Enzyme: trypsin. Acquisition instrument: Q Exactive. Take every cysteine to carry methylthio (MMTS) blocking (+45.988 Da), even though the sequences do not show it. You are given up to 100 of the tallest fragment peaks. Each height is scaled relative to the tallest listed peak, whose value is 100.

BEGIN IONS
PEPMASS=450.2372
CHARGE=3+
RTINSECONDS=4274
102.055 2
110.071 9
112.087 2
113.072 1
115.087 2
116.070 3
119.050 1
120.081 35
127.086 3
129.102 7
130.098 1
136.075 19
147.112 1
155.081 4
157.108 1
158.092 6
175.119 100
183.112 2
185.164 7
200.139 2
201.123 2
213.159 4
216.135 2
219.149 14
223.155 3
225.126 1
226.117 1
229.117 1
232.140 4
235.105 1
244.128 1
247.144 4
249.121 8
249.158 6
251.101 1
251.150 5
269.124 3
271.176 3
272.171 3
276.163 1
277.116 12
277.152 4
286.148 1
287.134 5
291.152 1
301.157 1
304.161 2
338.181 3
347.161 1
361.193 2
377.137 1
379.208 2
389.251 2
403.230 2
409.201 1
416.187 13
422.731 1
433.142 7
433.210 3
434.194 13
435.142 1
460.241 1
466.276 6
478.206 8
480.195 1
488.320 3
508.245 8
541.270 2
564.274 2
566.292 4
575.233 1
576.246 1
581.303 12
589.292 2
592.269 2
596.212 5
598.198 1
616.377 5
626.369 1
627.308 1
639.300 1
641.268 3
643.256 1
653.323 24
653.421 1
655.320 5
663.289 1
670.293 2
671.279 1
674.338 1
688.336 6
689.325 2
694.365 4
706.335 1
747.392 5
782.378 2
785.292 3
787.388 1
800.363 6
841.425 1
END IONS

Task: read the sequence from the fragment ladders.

Taking the precursor at m/z 450.2372 with its charge of 3+, we get a neutral mass of 1347.690 Da.

Reading the y ions from the C-terminus, with water plus a proton (19.018) as the start:
y1 175.119: +156.101 = R
y2 338.181: +163.062 = Y
y3 466.276: +128.095 = K
y4 581.303: +115.027 = D
From the last y ion to the whole peptide (MH+): 767.39 = a gap (residues unknown)

The b-ion series, read from the N-terminus, with a start of 1.007 (one proton):
b2 251.150: +250.143 = possibly H + L/I (order not shown)
b3 379.208: +128.058 = Q
b4 508.245: +129.037 = E
b5 655.320: +147.075 = F

The complement of y 581.303 lies 113.08 from b 655.320: L/I

Sequence with mass gaps: <250.143>QEFLDKYR. Mass does not tell L from I, so L stands for either.

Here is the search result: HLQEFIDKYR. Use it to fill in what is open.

250.143 = HL (calculated 250.143)
Peptide mass: 1347.694 Da (calculated).

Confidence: 99%
Assignments: y1 = 175.12 | imm(F) = 120.08 | imm(Y) = 136.08 | y4 = 581.30 | int. EF = 277.12 | imm(H) = 110.07 | int. EF-CO = 249.12 | b4 = 508.25 | y1-NH3 = 158.09 | y3 = 466.28 | b5 = 655.32 | b2 = 251.15 | a2 = 223.16 | y2 = 338.18 | b7-H2O 2+ = 433.21 | imm(R-NH3) = 112.09 | b3-H2O = 361.19 | b3 = 379.21 | imm(E) = 102.06 | int. ID-CO = 201.12 | y8-NH3 2+ = 541.27 | y4-NH3 = 564.27 | int. DK-CO = 216.14 | int. ID = 229.12 | int. DK = 244.13 | y1-H2O = 157.11 | y4 2+ = 291.15 | y3-NH3 2+ = 225.13